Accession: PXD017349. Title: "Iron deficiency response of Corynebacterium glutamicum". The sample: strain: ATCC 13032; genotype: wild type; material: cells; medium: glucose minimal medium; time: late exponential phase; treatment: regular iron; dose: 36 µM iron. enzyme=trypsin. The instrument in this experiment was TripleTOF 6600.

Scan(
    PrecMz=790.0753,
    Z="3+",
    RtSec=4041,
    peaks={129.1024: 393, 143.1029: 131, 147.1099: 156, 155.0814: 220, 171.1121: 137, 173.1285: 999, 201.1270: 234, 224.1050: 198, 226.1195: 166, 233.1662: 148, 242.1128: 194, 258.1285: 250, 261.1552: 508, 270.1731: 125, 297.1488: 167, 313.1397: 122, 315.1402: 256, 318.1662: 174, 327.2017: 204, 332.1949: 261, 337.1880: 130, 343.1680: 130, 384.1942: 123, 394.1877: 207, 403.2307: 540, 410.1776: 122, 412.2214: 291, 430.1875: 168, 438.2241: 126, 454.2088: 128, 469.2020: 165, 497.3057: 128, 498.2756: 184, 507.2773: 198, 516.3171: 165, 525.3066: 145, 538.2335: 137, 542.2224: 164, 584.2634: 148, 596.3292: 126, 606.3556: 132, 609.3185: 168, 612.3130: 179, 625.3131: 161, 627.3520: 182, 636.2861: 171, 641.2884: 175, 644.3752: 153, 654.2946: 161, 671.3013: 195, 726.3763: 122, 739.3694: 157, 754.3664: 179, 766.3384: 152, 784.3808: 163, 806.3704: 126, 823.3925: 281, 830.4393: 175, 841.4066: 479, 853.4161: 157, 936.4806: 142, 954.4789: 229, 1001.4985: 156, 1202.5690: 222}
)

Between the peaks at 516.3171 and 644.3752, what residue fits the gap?
With a residue mass of 128.0586, glutamine (Q) matches the gap of 128.0581.

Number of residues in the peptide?
25 residues long.

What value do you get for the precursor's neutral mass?
2367.204 Da = 3 × (m/z − 1.00728).

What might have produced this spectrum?
TVNDPGSLGIVLGGSGNGEQIAANK
Match probability: 0.99

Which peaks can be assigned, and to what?
173.1285 = a2+, 403.2307 = y4+, 261.1552 = y2+, 841.4066 = b9+, 129.1024 = y1-H2O+, 412.2214 = int(PGSLG), 823.3925 = b9-H2O+, 332.1949 = y3+, 201.1270 = b2+, 954.4789 = b10+, 1202.5690 = y13+, 155.0814 = int(PG), 327.2017 = int(VLGG), 224.1050 = int(PGS-H2O), 671.3013 = b7+, 242.1128 = int(PGS), 627.3520 = y6-NH3+, 830.4393 = y8+, 430.1875 = b4+, 516.3171 = y5+, 784.3808 = b8+, 147.1099 = y1+, 1001.4985 = y10+, 644.3752 = y6+, 584.2634 = b6+, 525.3066 = int(PGSLGI), 936.4806 = b10-H2O+, 171.1121 = int(LG)

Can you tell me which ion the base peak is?
m/z 173.1285: a2+, the first 2 residues (TV), charge 1+, minus CO.